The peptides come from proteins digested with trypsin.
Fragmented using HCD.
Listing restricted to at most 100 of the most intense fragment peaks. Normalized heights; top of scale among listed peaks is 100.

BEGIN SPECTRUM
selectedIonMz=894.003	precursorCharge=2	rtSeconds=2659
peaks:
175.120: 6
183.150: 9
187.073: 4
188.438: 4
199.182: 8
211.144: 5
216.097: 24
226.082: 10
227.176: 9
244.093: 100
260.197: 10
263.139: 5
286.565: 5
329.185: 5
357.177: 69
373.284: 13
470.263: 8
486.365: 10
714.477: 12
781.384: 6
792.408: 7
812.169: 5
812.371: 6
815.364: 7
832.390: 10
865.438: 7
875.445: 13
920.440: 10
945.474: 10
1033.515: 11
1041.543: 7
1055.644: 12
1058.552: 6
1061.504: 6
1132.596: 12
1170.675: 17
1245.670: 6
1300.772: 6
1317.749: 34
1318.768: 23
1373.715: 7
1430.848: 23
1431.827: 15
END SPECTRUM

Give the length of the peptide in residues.
Its length is 15 residues.

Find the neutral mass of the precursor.
The calculation (m/z − 1.00728) × 2 returns 1785.991 Da.

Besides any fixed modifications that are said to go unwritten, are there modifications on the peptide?
No.

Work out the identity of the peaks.
260.197 y(2) +LK; 373.284 y(3) +L; 486.365 y(4) +I; 714.477 y(6) +DI; 1055.644 y(9) +NNL; 1170.675 y(10) +D; 1317.749 y(11) +F; 244.093 b(2) +NE; 357.177 b(3) +I; 470.263 b(4) +I; 226.082 b(2)-H2O; 216.097 a(2); 329.185 a(3); 199.182 internal-II-CO; 227.176 internal-II

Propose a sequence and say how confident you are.
NEIIFDNNLDIILLK
Reliability: confident, 99%

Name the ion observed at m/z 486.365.
What appears at m/z 486.365 is y(4), namely the last 4 residues (ILLK), charge 1+.

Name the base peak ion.
m/z 244.093 is labelled b(2), which refers to the first 2 residues (NE), charge 1+.

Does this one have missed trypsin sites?
No.

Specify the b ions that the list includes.
b2, b3 and b4.